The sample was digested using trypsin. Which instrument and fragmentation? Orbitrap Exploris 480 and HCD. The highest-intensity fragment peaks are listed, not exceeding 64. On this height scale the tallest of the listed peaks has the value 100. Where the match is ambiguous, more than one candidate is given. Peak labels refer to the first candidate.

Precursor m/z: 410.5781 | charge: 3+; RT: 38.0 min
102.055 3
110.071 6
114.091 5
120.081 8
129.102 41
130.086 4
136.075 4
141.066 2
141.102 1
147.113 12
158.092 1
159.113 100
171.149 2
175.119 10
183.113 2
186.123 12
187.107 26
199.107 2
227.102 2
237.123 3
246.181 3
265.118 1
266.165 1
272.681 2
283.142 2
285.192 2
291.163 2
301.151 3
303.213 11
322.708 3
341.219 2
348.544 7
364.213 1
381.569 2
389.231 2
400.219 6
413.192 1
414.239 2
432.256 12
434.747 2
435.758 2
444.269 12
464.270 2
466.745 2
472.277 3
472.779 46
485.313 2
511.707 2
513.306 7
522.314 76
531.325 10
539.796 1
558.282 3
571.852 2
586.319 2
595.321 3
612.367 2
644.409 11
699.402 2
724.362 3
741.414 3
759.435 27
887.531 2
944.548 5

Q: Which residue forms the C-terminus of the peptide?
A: Arginine, written R.

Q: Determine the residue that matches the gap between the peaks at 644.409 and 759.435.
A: The step is 115.026; aspartate (D) has residue mass 115.027 and matches it.

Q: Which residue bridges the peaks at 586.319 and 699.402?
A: They sit 113.083 apart, and that matches leucine or isoleucine (L/I) (residue mass 113.084).

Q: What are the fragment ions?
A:
ion	m/z
Imm-E	102.055
y1-NH3	158.092
a2	159.113
y1	175.119
int. GK	186.123
b2	187.107
y4²⁺	266.165
int. VGK	285.192
int. GKD	301.151
y2	303.213
y5²⁺	322.708
y9³⁺	348.544
y10³⁺	381.569
int. VGKD	400.219
y3	432.256
y7-NH3²⁺	435.758
y7²⁺	444.269
y8-NH3²⁺	464.270
y8²⁺	472.779
y9²⁺	522.314
y4	531.325
y10²⁺	571.852
b6	586.319
y5	644.409
b7	699.402
y6	759.435
y7	887.531
y8	944.548

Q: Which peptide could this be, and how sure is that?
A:
- SVVGKDLVEKR [confident]